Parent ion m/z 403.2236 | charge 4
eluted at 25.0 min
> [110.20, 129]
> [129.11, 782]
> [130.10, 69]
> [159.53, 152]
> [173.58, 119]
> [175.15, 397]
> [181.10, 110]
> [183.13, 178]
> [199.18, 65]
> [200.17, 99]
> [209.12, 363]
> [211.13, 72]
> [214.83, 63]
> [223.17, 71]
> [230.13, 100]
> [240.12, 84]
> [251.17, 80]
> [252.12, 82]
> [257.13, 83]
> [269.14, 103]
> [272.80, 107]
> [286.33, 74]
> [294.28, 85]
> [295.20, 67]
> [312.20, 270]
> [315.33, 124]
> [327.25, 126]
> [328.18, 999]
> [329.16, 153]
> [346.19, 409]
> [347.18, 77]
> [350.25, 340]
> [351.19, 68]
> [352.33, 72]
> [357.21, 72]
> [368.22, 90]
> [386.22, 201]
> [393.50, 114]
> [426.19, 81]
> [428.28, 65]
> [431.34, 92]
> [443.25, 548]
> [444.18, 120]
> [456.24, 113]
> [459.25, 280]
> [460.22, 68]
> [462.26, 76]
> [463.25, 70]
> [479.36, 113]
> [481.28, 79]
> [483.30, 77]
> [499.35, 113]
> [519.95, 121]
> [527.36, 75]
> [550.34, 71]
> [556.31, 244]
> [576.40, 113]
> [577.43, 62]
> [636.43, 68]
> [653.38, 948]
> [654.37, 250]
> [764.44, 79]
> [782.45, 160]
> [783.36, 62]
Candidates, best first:
1. HAHLLGAKEPLMHR, 99%
PTMs: none
Formula: C71H116N24O17S
Monoisotopic mass: 1608.8671 Da
Error: -1.1 ppm
Explained intensity: 59%
Bonds covered: 12 of 13
Fragment matches: {"y1": 175.15, "y2": 312.20, "y3": 443.25, "y4": 556.31, "y5": 653.38, "y5^2+": 327.25, "y6": 782.45, "y7^2+": 456.24, "y9^2+": 519.95, "y10^2+": 576.40, "b2": 209.12, "b3": 346.19, "b3^2+": 173.58, "b4": 459.25, "b4^2+": 230.13, "b6^2+": 315.33, "y3-NH3": 426.19, "y5-NH3": 636.43, "y6-H2O": 764.44, "a2": 181.10, "b3-H2O or y8^3+": 328.18, "b9^2+ or b13^3+": 479.36, "y3 iso1": 444.18, "b4 iso1": 460.22, "y5 iso1": 654.37, "y6 iso1": 783.36}

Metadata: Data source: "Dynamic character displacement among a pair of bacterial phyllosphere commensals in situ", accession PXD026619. Species in the dataset: Rhizobium sp. Leaf68 and Sphingomonas sp. Leaf257. Protease used: trypsin. Acquisition details: instrument Orbitrap Fusion, fragmentation HCD. MS2 resolution: low (0.5 m/z tolerance).